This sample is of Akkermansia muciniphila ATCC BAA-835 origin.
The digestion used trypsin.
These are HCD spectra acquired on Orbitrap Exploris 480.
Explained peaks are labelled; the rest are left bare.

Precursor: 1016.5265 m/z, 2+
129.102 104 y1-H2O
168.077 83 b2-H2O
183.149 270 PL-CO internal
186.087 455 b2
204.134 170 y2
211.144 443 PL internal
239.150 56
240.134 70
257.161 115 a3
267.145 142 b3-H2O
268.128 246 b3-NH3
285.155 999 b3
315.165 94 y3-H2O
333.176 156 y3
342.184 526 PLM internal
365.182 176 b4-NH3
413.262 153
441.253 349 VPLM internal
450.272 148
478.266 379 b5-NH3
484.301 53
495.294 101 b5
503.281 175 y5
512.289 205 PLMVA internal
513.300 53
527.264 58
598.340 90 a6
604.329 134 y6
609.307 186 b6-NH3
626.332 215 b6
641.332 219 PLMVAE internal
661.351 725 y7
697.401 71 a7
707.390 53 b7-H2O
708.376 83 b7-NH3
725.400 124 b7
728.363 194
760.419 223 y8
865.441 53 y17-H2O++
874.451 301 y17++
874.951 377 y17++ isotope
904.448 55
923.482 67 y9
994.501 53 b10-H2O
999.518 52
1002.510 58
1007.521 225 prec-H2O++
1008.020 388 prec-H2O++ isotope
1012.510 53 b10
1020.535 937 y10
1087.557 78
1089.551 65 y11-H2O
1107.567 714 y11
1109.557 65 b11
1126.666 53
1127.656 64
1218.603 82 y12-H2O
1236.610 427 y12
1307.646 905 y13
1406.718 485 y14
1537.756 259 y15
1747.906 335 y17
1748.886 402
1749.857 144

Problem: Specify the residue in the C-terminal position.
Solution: It is lysine (K).

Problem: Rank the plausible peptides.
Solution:
- QGVPLMVAESPYVGTGIEGK (very strong, 99%)

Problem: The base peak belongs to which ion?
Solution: What appears at m/z 285.155 is b3, namely the first 3 residues (QGV), charge 1+.

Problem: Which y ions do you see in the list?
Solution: y2, y3, y5, y6, y7, y8, y9, y10, y11, y12, y13, y14, y15 and y17.